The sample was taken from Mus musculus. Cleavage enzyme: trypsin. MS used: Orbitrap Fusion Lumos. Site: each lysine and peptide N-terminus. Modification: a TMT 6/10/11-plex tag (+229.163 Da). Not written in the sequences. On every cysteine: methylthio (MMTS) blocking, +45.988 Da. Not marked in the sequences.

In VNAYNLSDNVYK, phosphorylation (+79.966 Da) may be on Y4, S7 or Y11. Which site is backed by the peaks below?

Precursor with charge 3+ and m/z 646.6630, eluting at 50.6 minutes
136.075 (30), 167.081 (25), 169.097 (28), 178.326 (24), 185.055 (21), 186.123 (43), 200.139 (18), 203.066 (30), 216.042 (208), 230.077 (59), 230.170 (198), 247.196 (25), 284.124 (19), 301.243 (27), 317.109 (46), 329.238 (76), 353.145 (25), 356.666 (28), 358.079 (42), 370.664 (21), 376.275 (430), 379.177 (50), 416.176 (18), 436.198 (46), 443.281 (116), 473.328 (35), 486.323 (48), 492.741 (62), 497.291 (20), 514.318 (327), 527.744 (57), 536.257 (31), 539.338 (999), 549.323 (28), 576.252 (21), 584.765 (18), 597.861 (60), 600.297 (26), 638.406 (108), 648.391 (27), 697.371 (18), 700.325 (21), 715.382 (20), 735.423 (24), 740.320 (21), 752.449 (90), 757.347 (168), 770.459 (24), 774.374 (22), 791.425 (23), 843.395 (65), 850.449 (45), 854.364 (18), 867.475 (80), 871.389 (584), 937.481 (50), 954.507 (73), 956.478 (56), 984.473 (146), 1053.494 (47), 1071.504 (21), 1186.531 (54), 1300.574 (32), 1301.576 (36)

The location is Y4: VNAY[Phospho]NLSDNVYK. Ion(s) b(4) at 757.347, b(5) at 871.389 and b(6) at 984.473: match for Y4, no match for S7. Y4 accounts for y(2) at 539.338, b(4) at 757.347 and b(5) at 871.389, which Y11 cannot do.

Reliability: near certain, 99%
Peak labels: 376.275 [y(1)], 539.338 [y(2)], 638.406 [y(3)], 752.449 [y(4)], 867.475 [y(5)], 954.507 [y(6)], 329.238 [b(1)], 443.281 [b(2)], 514.318 [b(3)], 757.347 [b(4)], 871.389 [b(5)], 984.473 [b(6)], 1071.504 [b(7)], 1186.531 [b(8)], 1300.574 [b(9)], 735.423 [y(4)-NH3], 850.449 [y(5)-NH3], 937.481 [y(6)-NH3], 497.291 [b(3)-NH3], 740.320 [b(4)-NH3], 854.364 [b(5)-NH3], 1053.494 [b(7)-H2O], 301.243 [a(1)], 486.323 [a(3)], 843.395 [a(5)], 956.478 [a(6)], 185.055 [int. SD-H2O], 203.066 [int. SD], 230.077 [int. DN], 317.109 [int. SDN], 358.079 [int. Y[Phospho]N], 416.176 [int. SDNV], 136.075 [imm Y], 216.042 [imm Y(ph)], 230.170 [whole tag], 1301.576 [b(9) isotope]